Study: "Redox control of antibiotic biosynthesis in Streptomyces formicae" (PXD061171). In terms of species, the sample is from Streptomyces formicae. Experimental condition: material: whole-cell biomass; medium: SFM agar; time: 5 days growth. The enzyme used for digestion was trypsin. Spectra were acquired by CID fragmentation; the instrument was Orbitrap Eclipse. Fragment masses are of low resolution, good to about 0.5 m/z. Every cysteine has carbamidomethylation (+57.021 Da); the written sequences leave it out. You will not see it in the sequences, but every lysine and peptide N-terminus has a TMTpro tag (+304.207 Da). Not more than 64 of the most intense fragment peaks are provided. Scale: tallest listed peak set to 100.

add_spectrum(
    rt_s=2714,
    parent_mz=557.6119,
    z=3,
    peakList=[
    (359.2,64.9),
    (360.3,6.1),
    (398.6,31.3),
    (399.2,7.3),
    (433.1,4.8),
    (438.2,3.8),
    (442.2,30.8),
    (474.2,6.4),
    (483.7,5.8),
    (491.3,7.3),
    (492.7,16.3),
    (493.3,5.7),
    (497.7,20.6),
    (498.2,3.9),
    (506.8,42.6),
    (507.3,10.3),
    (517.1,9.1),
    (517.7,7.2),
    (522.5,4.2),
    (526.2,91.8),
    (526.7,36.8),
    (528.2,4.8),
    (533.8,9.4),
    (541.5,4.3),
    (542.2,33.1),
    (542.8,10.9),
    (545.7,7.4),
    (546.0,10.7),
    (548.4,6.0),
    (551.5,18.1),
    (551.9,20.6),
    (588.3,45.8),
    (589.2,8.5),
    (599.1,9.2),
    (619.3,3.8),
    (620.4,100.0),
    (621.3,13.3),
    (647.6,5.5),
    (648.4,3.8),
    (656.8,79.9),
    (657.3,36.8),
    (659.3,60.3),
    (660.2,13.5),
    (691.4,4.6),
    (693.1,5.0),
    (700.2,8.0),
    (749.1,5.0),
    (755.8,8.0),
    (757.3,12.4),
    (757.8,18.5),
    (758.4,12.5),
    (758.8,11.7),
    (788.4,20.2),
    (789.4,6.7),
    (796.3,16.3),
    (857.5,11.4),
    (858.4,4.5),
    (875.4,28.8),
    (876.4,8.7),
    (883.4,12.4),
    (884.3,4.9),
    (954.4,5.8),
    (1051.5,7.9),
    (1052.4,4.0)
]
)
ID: WEPASHANDSPR (confidence 0.99)
Modifications: only the fixed ones; Calculated monoisotopic mass: 1669.8133 Da; Matched intensity: 72%; Bond coverage: 10 of 11; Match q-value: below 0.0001; Order not fixed by the main ion series: S10-P11
Annotation:
359.2 y3
360.3 y3 M+1
398.6 y7^2
442.2 y8^2
474.2 y4
491.3 b1
497.7 b6-18^2
506.8 b6^2
526.2 y10^2
542.2 b7^2
551.9 prec-18^3
588.3 y5
589.2 y5 M+1
599.1 b8^2
620.4 b2
621.3 b2 M+1
656.8 b9^2
659.3 y6
660.2 y6 M+1
749.1 b11^2
788.4 b4
789.4 b4 M+1
796.3 y7
857.5 b5-18
858.4 b5-18 M+1
875.4 b5
876.4 b5 M+1
883.4 y8
884.3 y8 M+1
954.4 y9
1051.5 y10
1052.4 y10 M+1